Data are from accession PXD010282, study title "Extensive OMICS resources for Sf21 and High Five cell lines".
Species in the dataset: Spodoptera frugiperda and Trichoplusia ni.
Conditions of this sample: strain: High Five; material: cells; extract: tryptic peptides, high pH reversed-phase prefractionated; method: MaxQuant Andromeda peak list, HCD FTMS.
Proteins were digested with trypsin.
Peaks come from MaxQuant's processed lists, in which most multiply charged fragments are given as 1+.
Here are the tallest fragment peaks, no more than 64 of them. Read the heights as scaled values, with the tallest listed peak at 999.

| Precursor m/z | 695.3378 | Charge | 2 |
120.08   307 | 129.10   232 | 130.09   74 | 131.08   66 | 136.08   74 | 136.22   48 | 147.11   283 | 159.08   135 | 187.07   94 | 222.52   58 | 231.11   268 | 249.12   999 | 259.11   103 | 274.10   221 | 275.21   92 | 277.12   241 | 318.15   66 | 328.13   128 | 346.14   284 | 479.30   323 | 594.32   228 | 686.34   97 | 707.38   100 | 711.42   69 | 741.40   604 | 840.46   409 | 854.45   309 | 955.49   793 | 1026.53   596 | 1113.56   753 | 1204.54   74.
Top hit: EFSADVFN(+0.98)GFKK
Confidence: 0.99
Formula: C65H92N14O20
Precursor mass error: -0.1 ppm
Explained intensity: 85%
Bond coverage: 9 of 11
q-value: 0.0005
From protein: Epoxide hydrolase (LOC113501469, A0A7E5WDC0)
Residues: 438-449
Measured neutral mass: 1388.661 Da
Residues the ladder does not order: E1-F2, G9-F10
Identified fragments:
120.08   307 "immonium F" | 129.10   232 "y1-H2O" | 130.09   74 "y1-NH3" | 131.08   66 "int SA-CO" | 136.08   74 "unassigned" | 136.22   48 "unassigned" | 147.11   283 "y1" | 159.08   135 "int SA" | 187.07   94 "int AD" | 222.52   58 "unassigned" | 231.11   268 "unassigned" | 249.12   999 "a2" | 259.11   103 "b2-H2O" | 274.10   221 "int SAD" | 275.21   92 "y2" | 277.12   241 "b2" | 318.15   66 "unassigned" | 328.13   128 "unassigned" | 346.14   284 "b3-H2O" | 479.30   323 "y4" | 594.32   228 "y5" | 686.34   97 "precursor-H2O²⁺" | 707.38   100 "unassigned" | 711.42   69 "unassigned" | 741.40   604 "y6" | 840.46   409 "y7" | 854.45   309 "unassigned" | 955.49   793 "y8" | 1026.53   596 "y9" | 1113.56   753 "y10" | 1204.54   74 "unassigned".